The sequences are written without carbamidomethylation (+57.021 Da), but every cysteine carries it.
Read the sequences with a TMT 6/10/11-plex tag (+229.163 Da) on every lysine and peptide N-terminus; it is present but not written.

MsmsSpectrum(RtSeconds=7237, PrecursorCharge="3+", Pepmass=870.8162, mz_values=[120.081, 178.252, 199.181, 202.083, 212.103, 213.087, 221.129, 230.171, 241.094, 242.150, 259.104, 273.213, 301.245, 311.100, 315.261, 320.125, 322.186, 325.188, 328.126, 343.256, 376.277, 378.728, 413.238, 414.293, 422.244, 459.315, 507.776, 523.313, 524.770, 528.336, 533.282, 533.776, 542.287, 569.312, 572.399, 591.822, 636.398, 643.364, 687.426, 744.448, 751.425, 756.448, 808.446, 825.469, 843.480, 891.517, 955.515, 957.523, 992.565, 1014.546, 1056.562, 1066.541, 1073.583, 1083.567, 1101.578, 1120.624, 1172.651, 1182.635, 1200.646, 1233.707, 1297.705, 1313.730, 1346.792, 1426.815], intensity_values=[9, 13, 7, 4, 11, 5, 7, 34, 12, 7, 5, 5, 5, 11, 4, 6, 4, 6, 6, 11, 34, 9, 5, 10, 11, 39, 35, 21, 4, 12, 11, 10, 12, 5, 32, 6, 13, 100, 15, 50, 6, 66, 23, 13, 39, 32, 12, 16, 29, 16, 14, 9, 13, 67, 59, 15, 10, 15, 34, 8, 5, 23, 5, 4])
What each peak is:
376.277,y1
523.313,y2
636.398,y3
751.425,y4
808.446,y5
955.515,y6
1056.562,y7
1297.705,y9
343.256,b1
414.293,b2
528.336,b3
643.364,b4
756.448,b5
843.480,b6
957.523,b7
1014.546,b8
1101.578,b9
1200.646,b10
1313.730,b11
1426.815,b12
459.315,y2-CH4SO
572.399,y3-CH4SO
687.426,y4-CH4SO
744.448,y5-CH4SO
891.517,y6-CH4SO
992.565,y7-CH4SO
1120.624,y8-CH4SO
1233.707,y9-CH4SO
1346.792,y10-CH4SO
825.469,b6-H2O
1083.567,b9-H2O
1182.635,b10-H2O
315.261,a1
1073.583,a9
1172.651,a10
202.083,SN internal
241.094,SNG-H2O internal
242.150,LQ internal
259.104,SNG internal
320.125,FGD internal
120.081,F immonium
230.171,cleaved tag
Candidates, best first:
  LANDLSNGSVLLQTFGDIM[Oxidation]K [99%]
Modified residues: oxidation on M19
Chemical formula: C109[13C]8H194N26[15N]2O36S
Calculated monoisotopic mass: 2609.4140 Da
Error: +4.9 ppm
Intensity explained: 83%
Cleavages seen: 19 of 19
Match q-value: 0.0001
Source protein: FAD-dependent protein C-terminal domain-containing protein (Dhaf_1155, B8G0Z9)
Protein's organism: Desulfitobacterium hafniense
Precursor neutral mass: 2609.427 Da
Order not shown by the fragments: none

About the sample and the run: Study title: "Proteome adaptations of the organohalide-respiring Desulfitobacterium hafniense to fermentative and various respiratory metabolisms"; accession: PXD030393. The sample under study is from Desulfitobacterium hafniense DCB-2. The sample: strain: DCB-2; material: cells; extract: OFF-Gel peptide fraction; fraction: 01. Enzyme used for proteolysis: trypsin. The spectra come from Orbitrap Fusion Lumos, and fragmentation was by HCD.